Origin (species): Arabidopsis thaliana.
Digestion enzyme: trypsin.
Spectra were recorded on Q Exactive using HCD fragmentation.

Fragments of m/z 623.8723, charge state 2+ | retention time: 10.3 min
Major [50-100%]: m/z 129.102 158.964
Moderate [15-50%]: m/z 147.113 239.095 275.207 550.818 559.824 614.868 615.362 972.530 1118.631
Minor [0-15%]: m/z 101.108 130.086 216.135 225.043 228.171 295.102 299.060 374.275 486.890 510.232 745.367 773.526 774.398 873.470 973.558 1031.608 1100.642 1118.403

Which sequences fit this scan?
KSEEATKVVKK
P(correct): 99%
Other contenders: none in contention

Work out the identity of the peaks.
147.113	y1
275.207	y2
374.275	y3
773.526	y7
1031.608	y9
1118.631	y10
559.824	y10++
216.135	b2
774.398	b7
873.470	b8
972.530	b9
1100.642	b10
550.818	b10++
129.102	y1-H2O
130.086	y1-NH3
101.108	a1
614.868	p-H2O++
615.362	p-NH3++
228.171	int(KV)

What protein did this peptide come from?
DEK domain-containing chromatin-associated protein 3 (DEK3, Q9SUA1), residues 504 to 514; the same sequence is also encoded elsewhere (other genes: 4).

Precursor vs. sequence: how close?
By calculation the m/z is 623.8719, which means an error of +0.6 ppm.